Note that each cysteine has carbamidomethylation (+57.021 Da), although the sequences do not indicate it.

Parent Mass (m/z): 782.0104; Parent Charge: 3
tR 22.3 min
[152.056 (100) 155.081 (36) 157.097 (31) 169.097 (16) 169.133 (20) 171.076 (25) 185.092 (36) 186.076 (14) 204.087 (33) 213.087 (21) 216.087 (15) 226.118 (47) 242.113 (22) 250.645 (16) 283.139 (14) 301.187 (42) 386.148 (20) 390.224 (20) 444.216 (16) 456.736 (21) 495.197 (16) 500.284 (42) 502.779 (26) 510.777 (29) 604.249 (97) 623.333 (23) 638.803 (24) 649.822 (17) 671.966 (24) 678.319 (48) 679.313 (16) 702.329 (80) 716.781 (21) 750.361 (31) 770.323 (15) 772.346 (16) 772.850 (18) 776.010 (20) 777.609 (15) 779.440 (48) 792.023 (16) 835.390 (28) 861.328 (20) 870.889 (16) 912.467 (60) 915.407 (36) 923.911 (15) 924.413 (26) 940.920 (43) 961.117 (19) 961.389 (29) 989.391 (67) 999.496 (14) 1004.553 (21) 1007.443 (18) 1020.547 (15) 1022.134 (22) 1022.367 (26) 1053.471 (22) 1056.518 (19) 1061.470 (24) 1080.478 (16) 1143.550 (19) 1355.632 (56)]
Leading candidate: RSEACPCQPDSGSPLPAEEEK
How sure: 90%
PTMs: only the fixed ones; Share of listed intensity explained: 36%; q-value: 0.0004; Order not shown by the fragments: R1-A4, P6-C7, P9-D10, P14-L15, P16-K21
Labelled peaks:
y6: 702.329
y8: 912.467
y8++: 456.736
y9: 999.496
y10: 1056.518
y11: 1143.550
y13: 1355.632
y13++: 678.319
y16++: 870.889
b4: 444.216
b5: 604.249
b7: 861.328
b8: 989.391
b8++: 495.197
b13++: 716.781
a8: 961.389
prec-H2O+++: 776.010
int. GSP: 242.113
int. PCQ: 386.148

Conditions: Protein cleavage by trypsin. Frag. method: HCD.